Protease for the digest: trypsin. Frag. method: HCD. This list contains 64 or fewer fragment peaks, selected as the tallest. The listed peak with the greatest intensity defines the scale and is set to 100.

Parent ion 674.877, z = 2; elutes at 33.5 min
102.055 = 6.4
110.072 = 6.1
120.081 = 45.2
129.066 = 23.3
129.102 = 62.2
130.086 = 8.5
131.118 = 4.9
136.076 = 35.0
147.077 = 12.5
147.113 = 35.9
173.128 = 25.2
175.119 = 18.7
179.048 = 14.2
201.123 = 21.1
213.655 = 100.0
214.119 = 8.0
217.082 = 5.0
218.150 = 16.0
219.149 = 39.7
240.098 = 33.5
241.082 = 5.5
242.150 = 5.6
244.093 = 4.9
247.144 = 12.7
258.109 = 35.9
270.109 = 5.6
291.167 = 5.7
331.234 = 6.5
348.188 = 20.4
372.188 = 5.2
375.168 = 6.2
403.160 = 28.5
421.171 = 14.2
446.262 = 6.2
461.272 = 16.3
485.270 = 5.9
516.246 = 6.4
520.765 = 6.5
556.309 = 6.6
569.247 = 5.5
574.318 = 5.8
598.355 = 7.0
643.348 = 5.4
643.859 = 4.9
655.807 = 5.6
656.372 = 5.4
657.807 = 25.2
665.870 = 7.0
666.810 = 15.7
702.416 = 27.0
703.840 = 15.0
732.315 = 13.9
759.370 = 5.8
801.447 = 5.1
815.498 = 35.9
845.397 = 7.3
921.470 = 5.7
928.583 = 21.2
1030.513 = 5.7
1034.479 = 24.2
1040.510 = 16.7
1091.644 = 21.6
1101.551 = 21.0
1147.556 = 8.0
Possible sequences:
#1 EQYILKQDLAK - 99%
Chemical formula: C61H101N15O19
Calculated mass: 1347.7398 Da
Matched intensity: 44%
Bonds covered: 9 of 10
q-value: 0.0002
Taxon: Homo sapiens
Measured neutral mass: 1347.739 Da
Residues the ladder does not order: E1-Q2
Interpreted peaks:
102.055 = 6.4 a1
110.072 = 6.1 unassigned
120.081 = 45.2 unassigned
129.066 = 23.3 unassigned
129.102 = 62.2 y1-H2O
130.086 = 8.5 y1-NH3
131.118 = 4.9 unassigned
136.076 = 35.0 imm Y
147.077 = 12.5 unassigned
147.113 = 35.9 y1
173.128 = 25.2 unassigned
175.119 = 18.7 unassigned
179.048 = 14.2 unassigned
201.123 = 21.1 y2-NH3
213.655 = 100.0 unassigned
214.119 = 8.0 unassigned
217.082 = 5.0 unassigned
218.150 = 16.0 y2
219.149 = 39.7 unassigned
240.098 = 33.5 b2-H2O
241.082 = 5.5 b2-NH3
242.150 = 5.6 unassigned
244.093 = 4.9 unassigned
247.144 = 12.7 unassigned
258.109 = 35.9 b2
270.109 = 5.6 unassigned
291.167 = 5.7 unassigned
331.234 = 6.5 y3
348.188 = 20.4 unassigned
372.188 = 5.2 int. KQD
375.168 = 6.2 unassigned
403.160 = 28.5 b3-H2O
421.171 = 14.2 b3
446.262 = 6.2 y4
461.272 = 16.3 unassigned
485.270 = 5.9 int. LKQD
516.246 = 6.4 b4-H2O
520.765 = 6.5 unassigned
556.309 = 6.6 y5-H2O
569.247 = 5.5 unassigned
574.318 = 5.8 y5
598.355 = 7.0 unassigned
643.348 = 5.4 unassigned
643.859 = 4.9 unassigned
655.807 = 5.6 unassigned
656.372 = 5.4 unassigned
657.807 = 25.2 unassigned
665.870 = 7.0 p-H2O 2+
666.810 = 15.7 unassigned
702.416 = 27.0 y6
703.840 = 15.0 unassigned
732.315 = 13.9 unassigned
759.370 = 5.8 unassigned
801.447 = 5.1 unassigned
815.498 = 35.9 y7
845.397 = 7.3 unassigned
921.470 = 5.7 unassigned
928.583 = 21.2 y8
1030.513 = 5.7 unassigned
1034.479 = 24.2 unassigned
1040.510 = 16.7 unassigned
1091.644 = 21.6 y9
1101.551 = 21.0 unassigned
1147.556 = 8.0 unassigned